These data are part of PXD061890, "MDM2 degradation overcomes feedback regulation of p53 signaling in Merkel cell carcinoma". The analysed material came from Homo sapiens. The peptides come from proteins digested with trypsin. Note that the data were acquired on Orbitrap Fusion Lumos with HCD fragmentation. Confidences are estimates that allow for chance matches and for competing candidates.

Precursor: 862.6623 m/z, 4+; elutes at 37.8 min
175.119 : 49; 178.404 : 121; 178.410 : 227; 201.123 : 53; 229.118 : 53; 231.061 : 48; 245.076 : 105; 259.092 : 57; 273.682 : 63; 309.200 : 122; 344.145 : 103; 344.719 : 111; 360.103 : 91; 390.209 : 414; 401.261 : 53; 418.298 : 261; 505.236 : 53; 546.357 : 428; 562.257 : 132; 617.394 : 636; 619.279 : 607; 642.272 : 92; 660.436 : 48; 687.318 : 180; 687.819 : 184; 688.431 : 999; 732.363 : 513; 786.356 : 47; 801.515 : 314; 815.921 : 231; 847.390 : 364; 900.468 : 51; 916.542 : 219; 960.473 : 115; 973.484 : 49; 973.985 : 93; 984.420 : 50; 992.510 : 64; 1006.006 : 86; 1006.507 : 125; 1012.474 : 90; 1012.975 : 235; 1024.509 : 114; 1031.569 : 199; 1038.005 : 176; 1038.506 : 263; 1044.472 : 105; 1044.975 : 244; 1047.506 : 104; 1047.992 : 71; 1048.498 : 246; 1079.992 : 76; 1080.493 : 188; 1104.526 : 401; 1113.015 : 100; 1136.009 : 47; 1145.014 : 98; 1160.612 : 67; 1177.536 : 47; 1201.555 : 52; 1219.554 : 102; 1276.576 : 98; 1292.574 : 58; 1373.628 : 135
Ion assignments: 175.119 y1 | 390.209 y4 | 505.236 y5 | 562.257 y6 | 619.279 y7 | 732.363 y8 | 847.390 y9 | 960.473 y10 | 1047.506 y11 | 1104.526 y12 | 1219.554 y13 | 1276.576 y14 | 1373.628 y15 | 687.318 y15^2+ | 1044.472 y22^2+ | 1079.992 y23^2+ | 418.298 b1 | 546.357 b2 | 617.394 b3 | 688.431 b4 | 801.515 b5 | 916.542 b6 | 1031.569 b7 | 1160.612 b8 | 815.921 b13^2+ | 973.484 b16^2+ | 1038.005 b17^2+ | 1012.474 y22-CH4SO^2+ | 1047.992 y23-CH4SO^2+ | 1136.009 y24-NH3^2+ | 660.436 a4 | 201.123 internal SL | 229.118 internal LD | 231.061 internal DD | 245.076 internal DE | 259.092 internal EE | 344.145 internal LDD | 360.103 internal DDE | 687.819 y15^2+ isotope | 973.985 b16^2+ isotope | 1038.506 b17^2+ isotope | 1044.975 y22^2+ isotope | 1080.493 y23^2+ isotope
Proposed sequence: [TMTpro]-LQAALDDEEAGGRPAM[Oxidation]EPGN[Deamidated]GSLDLGGDSAGR
Probability: 95%
Molecular formula: C134[13C]7H228N40[15N]2O56S
Calculated mass: 3446.6181 Da
Precursor mass error: +0.6 ppm
Explained intensity: 80%
Source protein: Heterogeneous nuclear ribonucleoprotein U (HNRNPU, Q00839)
Measured neutral mass: 3446.620 Da